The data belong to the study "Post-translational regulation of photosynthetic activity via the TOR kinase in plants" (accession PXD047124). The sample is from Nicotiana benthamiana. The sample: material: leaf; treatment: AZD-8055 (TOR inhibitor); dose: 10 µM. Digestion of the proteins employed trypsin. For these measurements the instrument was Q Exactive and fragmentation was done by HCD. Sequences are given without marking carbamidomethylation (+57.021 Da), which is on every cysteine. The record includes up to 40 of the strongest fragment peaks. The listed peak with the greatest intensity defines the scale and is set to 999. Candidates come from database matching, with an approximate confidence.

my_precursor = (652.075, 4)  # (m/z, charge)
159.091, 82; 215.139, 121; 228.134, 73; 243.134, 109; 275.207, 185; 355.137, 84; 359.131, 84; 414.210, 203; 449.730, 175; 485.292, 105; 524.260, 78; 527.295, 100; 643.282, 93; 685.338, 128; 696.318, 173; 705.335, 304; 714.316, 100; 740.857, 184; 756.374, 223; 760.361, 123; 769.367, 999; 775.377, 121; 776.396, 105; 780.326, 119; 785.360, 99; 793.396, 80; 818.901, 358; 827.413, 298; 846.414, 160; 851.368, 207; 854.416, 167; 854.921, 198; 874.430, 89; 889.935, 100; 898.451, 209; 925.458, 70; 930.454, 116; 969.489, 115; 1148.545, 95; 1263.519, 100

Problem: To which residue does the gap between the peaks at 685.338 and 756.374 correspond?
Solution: A gap of 71.036 fits alanine (A), residue mass 71.037.

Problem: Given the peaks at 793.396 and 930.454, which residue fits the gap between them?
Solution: Gap of 137.058 observed, consistent with residue mass 137.059 for histidine (H).

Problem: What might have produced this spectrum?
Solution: IEEEIAAAAAVGAGGFAFHEHHDKK
Match confidence: secure

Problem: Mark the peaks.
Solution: 215.139: a2 | 228.134: int. AVG | 243.134: b2 | 275.207: y2 | 527.295: y4 | 685.338: b6 | 705.335: y12++ | 740.857: y13++ | 756.374: b7 | 760.361: y14-H2O++ | 769.367: y14++ | 775.377: y6-H2O | 793.396: y6 | 818.901: y15++ | 827.413: b8 | 854.416: y16++ | 854.921: y16++ M+1 | 889.935: y17++ | 898.451: b9 | 925.458: y18++ | 930.454: y7 | 969.489: b10 | 1148.545: y9

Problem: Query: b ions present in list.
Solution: b2, b6, b7, b8, b9 and b10.

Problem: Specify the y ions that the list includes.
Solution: y2, y4, y6, y7, y9, y12, y13, y14, y15, y16, y17 and y18.

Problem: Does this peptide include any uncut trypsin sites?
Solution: The enzyme failed to cut after K24, giving a count of 1.

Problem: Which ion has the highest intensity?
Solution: Assignment for m/z 769.367: y14++, i.e. the last 14 residues (GAGGFAFHEHHDKK), charge 2+.